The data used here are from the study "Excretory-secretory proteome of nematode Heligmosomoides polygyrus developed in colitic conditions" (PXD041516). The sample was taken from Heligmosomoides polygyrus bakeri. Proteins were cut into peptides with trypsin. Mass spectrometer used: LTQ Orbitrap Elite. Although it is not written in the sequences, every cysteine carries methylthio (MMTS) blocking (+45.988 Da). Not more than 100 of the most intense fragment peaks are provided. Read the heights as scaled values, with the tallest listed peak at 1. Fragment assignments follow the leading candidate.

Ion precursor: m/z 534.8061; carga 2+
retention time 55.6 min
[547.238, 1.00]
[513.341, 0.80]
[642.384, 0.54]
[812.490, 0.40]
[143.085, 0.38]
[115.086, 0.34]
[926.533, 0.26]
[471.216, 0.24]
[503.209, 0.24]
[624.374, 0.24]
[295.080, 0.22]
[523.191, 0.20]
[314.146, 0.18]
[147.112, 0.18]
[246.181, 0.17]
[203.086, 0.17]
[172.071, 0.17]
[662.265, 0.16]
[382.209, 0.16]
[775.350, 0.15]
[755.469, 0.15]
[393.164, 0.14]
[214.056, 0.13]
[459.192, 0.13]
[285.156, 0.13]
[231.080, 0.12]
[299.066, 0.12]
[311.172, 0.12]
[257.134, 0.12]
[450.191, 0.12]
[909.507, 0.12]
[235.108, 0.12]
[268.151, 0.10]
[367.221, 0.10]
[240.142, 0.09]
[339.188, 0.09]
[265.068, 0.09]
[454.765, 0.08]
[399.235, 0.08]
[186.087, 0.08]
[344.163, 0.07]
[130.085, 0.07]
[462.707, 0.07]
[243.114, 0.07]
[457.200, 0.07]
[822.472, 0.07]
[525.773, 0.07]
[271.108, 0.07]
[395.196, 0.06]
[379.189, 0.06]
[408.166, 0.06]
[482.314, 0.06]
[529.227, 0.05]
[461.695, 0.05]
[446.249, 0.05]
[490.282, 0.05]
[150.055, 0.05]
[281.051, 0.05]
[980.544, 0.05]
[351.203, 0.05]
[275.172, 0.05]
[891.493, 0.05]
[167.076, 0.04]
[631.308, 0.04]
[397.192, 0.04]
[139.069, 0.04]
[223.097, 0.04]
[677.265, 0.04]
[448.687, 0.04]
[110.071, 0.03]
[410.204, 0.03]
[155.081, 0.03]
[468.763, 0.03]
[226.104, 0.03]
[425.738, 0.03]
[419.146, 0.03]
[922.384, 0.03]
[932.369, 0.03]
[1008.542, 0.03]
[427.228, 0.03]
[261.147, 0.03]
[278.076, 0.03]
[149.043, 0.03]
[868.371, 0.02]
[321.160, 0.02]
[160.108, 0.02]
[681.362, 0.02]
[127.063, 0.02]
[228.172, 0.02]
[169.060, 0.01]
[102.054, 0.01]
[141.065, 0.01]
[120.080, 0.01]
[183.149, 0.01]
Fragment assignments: {"147.112": "y1", "246.181": "y2", "513.341": "y5", "642.384": "y6", "755.469": "y7", "812.490": "y8", "926.533": "y9", "314.146": "b4", "427.228": "b5", "130.085": "y1-NH3", "228.172": "y2-H2O", "624.374": "y6-H2O", "909.507": "y9-NH3", "454.765": "y9-H2O²⁺", "980.544": "y10-NH3", "490.282": "y10-H2O²⁺", "410.204": "b5-NH3", "115.086": "a2", "399.235": "a5", "285.156": "NGI internal", "102.054": "imm E"}
Proposed peptide: AANGIEPGIVK [0.99]
Modifications: none
Matched intensity: 37%
Protein: Calponin-homology (CH) domain-containing protein (HPBE_LOCUS17344, A0A183G6K9)
Position in protein: 11-21
Organism: Heligmosomoides polygyrus
Neutral mass: 1067.598 Da
Residues whose order the peaks leave open: P7-I9